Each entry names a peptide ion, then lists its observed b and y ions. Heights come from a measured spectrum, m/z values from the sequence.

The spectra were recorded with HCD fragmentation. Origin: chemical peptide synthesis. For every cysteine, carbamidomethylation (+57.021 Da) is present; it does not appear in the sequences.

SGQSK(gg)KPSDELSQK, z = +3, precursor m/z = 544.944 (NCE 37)
145.061 460 b2
147.113 300 y1
273.119 190 b3
275.171 110 y2
360.151 80 b4
362.203 390 y3
452.225 200 y8^2
475.287 220 y4
515.252 40 b9^2
516.272 150 y9^2
579.773 20 b10^2
602.289 60 b5
604.330 210 y5
636.315 20 b11^2
637.341 100 y10^2
680.857 350 y11^2
719.357 160 y6
730.384 20 b6
744.886 40 y12^2
773.397 60 y13^2
806.389 230 y7
903.442 999 y8
1029.496 10 b9
1031.537 180 y9
1158.539 10 b10

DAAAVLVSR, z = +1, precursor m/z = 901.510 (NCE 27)
175.119 180 y1
258.108 30 b3
262.151 40 y2
329.146 210 b4
361.219 30 y3
428.214 300 b5
474.303 30 y4
541.298 360 b6
640.366 130 b7
715.446 30 y7
727.398 30 b8
786.483 999 y8

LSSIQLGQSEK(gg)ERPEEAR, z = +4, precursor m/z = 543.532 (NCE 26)
175.119 20 y1
201.123 320 b2
246.156 30 y2
288.155 30 b3
376.863 10 y8^3
379.201 30 y6^2
401.239 10 b4
443.723 40 y7^2
448.888 50 y10^3
491.574 10 y11^3
510.582 110 y12^3
529.298 130 b5
548.276 170 y13^3
564.791 80 y8^2
590.962 270 y14^3
601.294 40 y5
628.657 140 y15^3
629.313 200 y9^2
657.668 480 y16^3
672.829 509 y10^2
686.679 609 y17^3
736.858 170 y11^2
765.369 999 y12^2
821.911 539 y13^2
885.940 320 y14^2
886.438 280 y7

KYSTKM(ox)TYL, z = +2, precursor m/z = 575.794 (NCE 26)
132.102 79 y1
292.166 272 b2
295.165 284 y2
379.198 91 b3
396.213 57 y3
428.715 79 b7^2
480.245 102 b4
510.247 999 b8^2
543.248 91 y4
608.340 148 b5
671.343 68 y5
755.376 114 b6
772.391 114 y6
856.423 204 b7
859.423 761 y7
1019.487 57 b8
1022.486 750 y8

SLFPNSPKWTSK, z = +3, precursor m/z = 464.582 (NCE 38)
147.113 400 y1
201.123 719 b2
234.145 519 y2
335.193 370 y3
373.713 80 y6^2
417.229 110 y7^2
474.251 150 y8^2
521.272 649 y4
522.777 929 y9^2
596.311 160 y10^2
649.367 200 y5
746.420 999 y6
833.452 659 y7
947.495 689 y8
1044.547 160 y9